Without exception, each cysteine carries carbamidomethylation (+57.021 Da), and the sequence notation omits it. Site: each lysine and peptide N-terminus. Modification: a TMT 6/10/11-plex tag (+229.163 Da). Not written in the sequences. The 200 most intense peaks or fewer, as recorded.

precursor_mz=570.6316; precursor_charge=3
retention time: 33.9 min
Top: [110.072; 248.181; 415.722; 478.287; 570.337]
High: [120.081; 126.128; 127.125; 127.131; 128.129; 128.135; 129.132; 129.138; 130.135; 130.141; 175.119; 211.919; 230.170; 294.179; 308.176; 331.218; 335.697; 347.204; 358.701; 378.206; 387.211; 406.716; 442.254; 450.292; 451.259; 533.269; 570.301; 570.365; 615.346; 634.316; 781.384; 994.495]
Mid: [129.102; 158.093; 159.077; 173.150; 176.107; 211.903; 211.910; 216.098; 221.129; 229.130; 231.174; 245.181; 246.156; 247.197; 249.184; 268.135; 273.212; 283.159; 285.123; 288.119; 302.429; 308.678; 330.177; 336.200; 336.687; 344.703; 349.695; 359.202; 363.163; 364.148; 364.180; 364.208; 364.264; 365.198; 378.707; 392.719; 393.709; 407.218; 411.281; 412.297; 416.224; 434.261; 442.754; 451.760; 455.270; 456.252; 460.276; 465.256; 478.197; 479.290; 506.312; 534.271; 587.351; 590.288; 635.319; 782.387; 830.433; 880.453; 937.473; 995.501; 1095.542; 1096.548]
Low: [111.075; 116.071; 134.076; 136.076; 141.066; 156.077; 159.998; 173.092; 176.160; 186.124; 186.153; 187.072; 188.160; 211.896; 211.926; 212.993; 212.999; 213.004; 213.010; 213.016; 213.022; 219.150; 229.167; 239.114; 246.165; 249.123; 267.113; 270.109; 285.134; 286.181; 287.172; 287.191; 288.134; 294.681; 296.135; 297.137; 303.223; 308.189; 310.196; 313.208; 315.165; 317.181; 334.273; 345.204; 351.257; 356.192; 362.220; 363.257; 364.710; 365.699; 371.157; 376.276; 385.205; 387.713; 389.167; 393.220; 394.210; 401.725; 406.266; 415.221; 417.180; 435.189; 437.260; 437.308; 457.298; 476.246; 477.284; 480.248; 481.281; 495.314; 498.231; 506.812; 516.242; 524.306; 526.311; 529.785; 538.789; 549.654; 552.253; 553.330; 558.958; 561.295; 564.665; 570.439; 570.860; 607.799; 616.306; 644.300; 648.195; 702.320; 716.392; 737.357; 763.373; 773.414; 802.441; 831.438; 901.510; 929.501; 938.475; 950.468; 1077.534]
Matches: {"TFHTGGVFTGETAR": "near certain"}
Mass error: -0.4 ppm
Order not fixed by the main ion series: none
Annotation: 110.072 = imm. H; 111.075 = imm. H iso1; 120.081 = imm. F; 126.128 = tag reporter; 127.125 = tag reporter; 127.131 = tag reporter; 128.129 = tag reporter; 128.135 = tag reporter; 129.132 = tag reporter; 129.138 = tag reporter; 130.135 = tag reporter; 130.141 = tag reporter; 141.066 = TG-18 internal; 158.093 = y1-17; 159.077 = TG internal; 173.092 = TA internal; 175.119 = y1; 187.072 = GE internal; 216.098 = TGG internal; 221.129 = FT-28 internal; 229.130 = y2-17; 230.170 = whole tag; 231.174 = whole tag iso1; 239.114 = HT internal; 246.156 = y2; 249.123 = FT internal; 270.109 = TGE-18 internal; 285.134 = FH internal; 288.119 = TGE internal; 296.135 = HTG internal; 303.223 = a1; 308.176 = b3(2+); 308.678 = b3(2+) iso1; 315.165 = TGGV internal; 330.177 = y3-17; 331.218 = b1; 347.204 = y3; 349.695 = b4-18(2+); 358.701 = b4(2+); 359.202 = b4(2+) iso1; 378.206 = b5-18(2+); 378.707 = b5-18(2+) iso1; 387.211 = b5(2+); 387.713 = b5(2+) iso1; 389.167 = TGET internal; 406.716 = b6-18(2+); 407.218 = b6-18(2+) iso1; 415.722 = b6(2+); 416.224 = b6(2+) iso1; 435.189 = FTGE internal; 450.292 = a2; 456.252 = b7-18(2+); 460.276 = b2-18; 465.256 = b7(2+); 476.246 = y4; 478.287 = b2; 479.290 = b2 iso1; 516.242 = y5-17; 529.785 = b8-18(2+); 533.269 = y5; 534.271 = y5 iso1; 538.789 = b8(2+); 587.351 = a3; 607.799 = y12-18(2+); 615.346 = b3; 616.306 = y6-18; 634.316 = y6; 635.319 = y6 iso1; 716.392 = b4; 763.373 = y7-18; 773.414 = b5; 781.384 = y7; 782.387 = y7 iso1; 802.441 = a6; 830.433 = b6; 831.438 = b6 iso1; 880.453 = y8; 901.510 = a7; 929.501 = b7; 937.473 = y9; 938.475 = y9 iso1; 994.495 = y10; 995.501 = y10 iso1; 1077.534 = y11-18; 1095.542 = y11; 1096.548 = y11 iso1

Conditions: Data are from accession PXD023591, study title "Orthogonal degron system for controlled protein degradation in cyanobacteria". The sample was taken from Synechococcus elongatus PCC 7942 = FACHB-805. Sample details: strain: PCC 7942; method: TMT labelling, nanoLC-MS/MS Q Exactive HF-X, HCD DDA; mixed conditions: uninduced, 2 h induced, 4 h induced degron system (3 replicates each). enzyme=trypsin.